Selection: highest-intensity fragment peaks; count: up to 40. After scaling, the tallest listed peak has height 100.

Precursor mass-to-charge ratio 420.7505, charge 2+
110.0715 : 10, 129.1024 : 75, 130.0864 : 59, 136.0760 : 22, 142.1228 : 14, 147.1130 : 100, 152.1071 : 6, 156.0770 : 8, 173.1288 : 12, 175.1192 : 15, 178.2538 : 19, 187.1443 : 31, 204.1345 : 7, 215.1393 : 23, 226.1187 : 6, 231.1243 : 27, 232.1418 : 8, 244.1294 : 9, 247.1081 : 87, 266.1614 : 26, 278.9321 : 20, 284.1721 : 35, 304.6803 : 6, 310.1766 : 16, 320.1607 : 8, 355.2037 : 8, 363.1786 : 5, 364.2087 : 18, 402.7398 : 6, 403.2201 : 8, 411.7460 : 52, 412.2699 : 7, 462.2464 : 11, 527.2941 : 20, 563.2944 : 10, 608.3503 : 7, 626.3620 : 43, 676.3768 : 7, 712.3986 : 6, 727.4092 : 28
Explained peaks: 147.1130 = y1 +K, 284.1721 = y2 +H, 712.3986 = y6, 244.1294 = b2 +KD, 129.1024 = y1-H2O, 130.0864 = y1-NH3, 266.1614 = y2-H2O, 226.1187 = b2-H2O, 676.3768 = b6-H2O, 411.7460 = prec-H2O²⁺, 110.0715 = imm(H)
Call: KDLSLHK, probability 0.95
Mods: none | Calculated mass: 839.4865 Da | Precursor mass error: -0.1 ppm | Bonds covered: 4 of 6 | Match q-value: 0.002 | From protein: Phospholipid-transporting ATPase ABCA1 (ABCA1, O95477) | Protein's organism: Homo sapiens | Observed mass: 839.486 Da | Specificity: one end was not made by the enzyme | Order not fixed by the main ion series: L3-L5

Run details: The sample was obtained from Homo sapiens. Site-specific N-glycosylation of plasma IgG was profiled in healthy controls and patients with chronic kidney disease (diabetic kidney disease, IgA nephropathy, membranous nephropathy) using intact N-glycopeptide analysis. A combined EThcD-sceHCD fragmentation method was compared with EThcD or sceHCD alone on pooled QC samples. Proteolytic enzyme: trypsin. Instrument: Orbitrap Fusion Lumos; fragmentation: HCD.